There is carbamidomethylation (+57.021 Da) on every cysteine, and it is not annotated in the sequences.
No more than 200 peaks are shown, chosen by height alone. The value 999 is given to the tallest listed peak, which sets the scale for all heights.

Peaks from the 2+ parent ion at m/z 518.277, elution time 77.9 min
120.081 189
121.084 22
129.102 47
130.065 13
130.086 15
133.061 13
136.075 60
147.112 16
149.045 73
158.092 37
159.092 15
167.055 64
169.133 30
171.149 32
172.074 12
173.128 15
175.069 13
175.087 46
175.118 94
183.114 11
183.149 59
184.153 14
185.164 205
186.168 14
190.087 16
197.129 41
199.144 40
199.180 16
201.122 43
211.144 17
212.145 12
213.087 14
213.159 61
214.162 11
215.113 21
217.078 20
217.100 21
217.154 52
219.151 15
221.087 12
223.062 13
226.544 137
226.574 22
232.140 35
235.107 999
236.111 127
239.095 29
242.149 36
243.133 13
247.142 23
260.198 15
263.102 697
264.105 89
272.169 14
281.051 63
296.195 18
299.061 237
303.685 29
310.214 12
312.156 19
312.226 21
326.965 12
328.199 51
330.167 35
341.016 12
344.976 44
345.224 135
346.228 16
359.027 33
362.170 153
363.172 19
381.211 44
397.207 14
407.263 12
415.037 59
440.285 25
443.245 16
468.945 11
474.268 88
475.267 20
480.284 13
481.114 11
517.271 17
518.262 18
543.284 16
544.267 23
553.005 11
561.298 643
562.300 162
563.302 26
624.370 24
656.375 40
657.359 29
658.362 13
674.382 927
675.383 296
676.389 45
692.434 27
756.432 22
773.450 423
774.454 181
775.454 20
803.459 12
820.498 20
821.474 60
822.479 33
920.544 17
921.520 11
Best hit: DFVLSELGR (0.99)
Modified residues: none; Molecular formula: C46H74N12O15; Calculated mass: 1034.5397 Da; Bond coverage: 7 of 8; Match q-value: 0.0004; Organism: Fervidobacterium pennivorans
Ions assigned:
175.12 → y1
232.14 → y2
345.22 → y3
474.27 → y4
561.30 → y5
674.38 → y6
773.45 → y7
263.10 → b2
362.17 → b3
158.09 → y1-NH3
215.11 → y2-NH3
328.20 → y3-NH3
543.28 → y5-H2O
656.38 → y6-H2O
657.36 → y6-NH3
235.11 → a2
173.13 → LS-CO internal
183.11 → LS-H2O internal
185.16 → VL-CO internal
201.12 → LS internal
213.16 → VL internal
219.15 → FV-CO internal
243.13 → EL internal
247.14 → FV internal
312.16 → LSE-H2O internal
330.17 → LSE internal
120.08 → imm(F)
121.08 → imm(F) iso1
186.17 → VL-CO internal iso1
214.16 → VL internal iso1
236.11 → a2 iso1
264.11 → b2 iso1
346.23 → y3 iso1
363.17 → b3 iso1
475.27 → y4 iso1
562.30 → y5 iso1
563.30 → y5 iso2
658.36 → y6-NH3 iso1
675.38 → y6 iso1
676.39 → y6 iso2
774.45 → y7 iso1
775.45 → y7 iso2

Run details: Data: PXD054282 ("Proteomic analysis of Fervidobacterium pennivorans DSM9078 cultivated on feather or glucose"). In terms of species, the sample is from Fervidobacterium pennivorans DSM 9078. Sample details: strain: DSM 9078; genome: CP003260. The proteins were cleaved with trypsin. Acquisition instrument: Orbitrap Exploris 480.